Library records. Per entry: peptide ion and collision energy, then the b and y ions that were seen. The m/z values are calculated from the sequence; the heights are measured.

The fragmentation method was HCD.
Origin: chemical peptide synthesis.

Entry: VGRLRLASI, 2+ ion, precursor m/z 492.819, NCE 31
1. 132.102|44 y_1
2. 157.097|9 b_2
3. 219.134|100 y_2
4. 290.171|6 y_3
5. 291.695|43 b_5++
6. 313.198|26 b_3
7. 348.237|11 b_6++
8. 383.756|24 b_7++
9. 414.774|15 y_7++
10. 427.272|45 b_8++
11. 443.285|21 y_8++
12. 559.356|18 y_5
13. 672.440|61 y_6

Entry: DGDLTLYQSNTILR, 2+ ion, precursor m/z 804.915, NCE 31
1. 173.056|5 b_2
2. 175.119|10 y_1
3. 288.083|51 b_3
4. 288.203|9 y_2
5. 401.167|11 b_4
6. 401.287|4 y_3
7. 497.769|2 y_8++
8. 502.214|18 b_5
9. 502.335|4 y_4
10. 615.298|7 b_6
11. 616.378|7 y_5
12. 703.410|36 y_6
13. 778.362|2 b_7
14. 831.468|51 y_7
15. 994.532|100 y_8
16. 1107.616|51 y_9
17. 1208.663|38 y_10
18. 1321.747|2 y_11

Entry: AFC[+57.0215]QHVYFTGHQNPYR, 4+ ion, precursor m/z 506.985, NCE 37
1. 175.119|35 y_1
2. 219.113|16 b_2
3. 322.634|7 b_5++
4. 407.701|31 y_6++
5. 435.235|80 y_3
6. 436.212|12 y_7++
7. 486.736|13 y_8++
8. 549.278|69 y_4
9. 560.270|41 y_9++
10. 602.943|10 y_14+++
11. 641.802|10 y_10++
12. 677.337|100 y_5
13. 691.336|11 y_11++
14. 759.865|7 y_12++
15. 814.395|13 y_6
16. 871.417|42 y_7
17. 972.465|38 y_8
18. 1119.533|29 y_9
19. 1282.596|36 y_10

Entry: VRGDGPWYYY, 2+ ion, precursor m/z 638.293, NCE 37
1. 182.081|36 y_1
2. 256.177|6 b_2
3. 291.653|10 b_6++
4. 345.145|32 y_2
5. 384.693|5 b_7++
6. 428.225|49 b_4
7. 466.225|5 b_8++
8. 485.247|30 b_5
9. 582.299|9 b_6
10. 768.379|100 b_7
11. 931.442|68 b_8
12. 1094.505|6 b_9

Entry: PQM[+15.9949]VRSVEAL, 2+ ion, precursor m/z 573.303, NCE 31
1. 132.102|37 y_1
2. 203.139|32 y_2
3. 226.119|48 b_2
4. 314.665|2 b_5++
5. 332.182|4 y_3
6. 358.181|11 b_6++
7. 373.154|13 b_3
8. 407.716|25 b_7++
9. 472.237|100 b_8++
10. 507.755|62 b_9++
11. 524.776|2 y_9++
12. 628.324|6 b_5
13. 674.383|14 y_6
14. 715.356|6 b_6
15. 773.452|21 y_7
16. 814.424|19 b_7
17. 920.487|63 y_8
18. 943.467|41 b_8
19. 1014.504|23 b_9
20. 1048.546|30 y_9

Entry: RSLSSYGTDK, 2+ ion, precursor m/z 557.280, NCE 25
1. 147.113|57 y_1
2. 262.140|36 y_2
3. 363.187|14 y_3
4. 376.190|8 b_7++
5. 420.209|15 y_4
6. 444.257|5 b_4
7. 531.289|12 b_5
8. 583.272|5 y_5
9. 670.304|5 y_6
10. 694.352|29 b_6
11. 751.373|17 b_7
12. 757.336|4 y_7
13. 852.421|34 b_8
14. 957.452|12 y_9
15. 967.448|100 b_9

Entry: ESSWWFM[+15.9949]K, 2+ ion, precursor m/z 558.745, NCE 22
1. 147.113|12 y_1
2. 217.082|7 b_2
3. 294.148|14 y_2
4. 304.114|2 b_3
5. 407.191|11 y_5++
6. 441.217|55 y_3
7. 450.707|14 y_6++
8. 490.193|2 b_4
9. 494.223|4 y_7++
10. 627.296|100 y_4
11. 676.273|1 b_5
12. 813.375|15 y_5
13. 900.407|19 y_6
14. 970.376|1 b_7
15. 987.439|2 y_7